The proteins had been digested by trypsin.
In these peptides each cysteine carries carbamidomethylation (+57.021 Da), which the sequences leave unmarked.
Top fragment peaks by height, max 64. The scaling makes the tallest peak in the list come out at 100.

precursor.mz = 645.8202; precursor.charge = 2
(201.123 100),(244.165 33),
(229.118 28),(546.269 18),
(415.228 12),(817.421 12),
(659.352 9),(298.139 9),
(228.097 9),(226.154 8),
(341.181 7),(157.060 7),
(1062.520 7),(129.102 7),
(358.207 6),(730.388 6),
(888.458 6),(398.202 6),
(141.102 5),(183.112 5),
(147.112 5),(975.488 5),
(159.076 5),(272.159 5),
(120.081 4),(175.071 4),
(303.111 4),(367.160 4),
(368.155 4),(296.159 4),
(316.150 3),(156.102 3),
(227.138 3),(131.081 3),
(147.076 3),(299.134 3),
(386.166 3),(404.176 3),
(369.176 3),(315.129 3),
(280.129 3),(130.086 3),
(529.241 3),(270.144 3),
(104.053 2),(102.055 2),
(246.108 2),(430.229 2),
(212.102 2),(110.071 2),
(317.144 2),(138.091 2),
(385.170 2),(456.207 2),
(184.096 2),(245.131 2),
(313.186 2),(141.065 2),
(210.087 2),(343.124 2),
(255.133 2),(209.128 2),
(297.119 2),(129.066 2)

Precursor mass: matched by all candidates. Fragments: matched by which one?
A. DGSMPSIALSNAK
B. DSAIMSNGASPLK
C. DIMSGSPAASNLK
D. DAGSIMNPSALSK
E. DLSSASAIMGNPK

Candidate E, DLSSASAIMGNPK. Totals of matched b and y ions: 1 for A, 1 for B, 3 for C, 1 for D and 13 for E.

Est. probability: 0.99
Explained peaks:
m/z 104.053: imm. M
m/z 129.102: y1-H2O
m/z 130.086: y1-NH3
m/z 131.081: int(SA-CO)
m/z 141.065: int(SA-H2O)
m/z 147.076: int(SS-CO)
m/z 147.112: y1
m/z 157.060: int(SS-H2O)
m/z 159.076: int(SA)
m/z 175.071: int(SS)
m/z 201.123: a2
m/z 212.102: int(NP)
m/z 226.154: y2-H2O
m/z 227.138: y2-NH3
m/z 228.097: int(SSA-H2O)
m/z 229.118: b2
m/z 244.165: y2
m/z 245.131: int(IM)
m/z 246.108: int(SSA)
m/z 272.159: int(SAI)
m/z 298.139: b3-H2O
m/z 303.111: int(MGN)
m/z 316.150: b3
m/z 317.144: int(SASA)
m/z 341.181: y3-NH3
m/z 358.207: y3
m/z 385.170: b4-H2O
m/z 398.202: y4-NH3
m/z 415.228: y4
m/z 456.207: b5-H2O
m/z 529.241: y5-NH3
m/z 546.269: y5
m/z 659.352: y6
m/z 730.388: y7
m/z 817.421: y8
m/z 888.458: y9
m/z 975.488: y10
m/z 1062.520: y11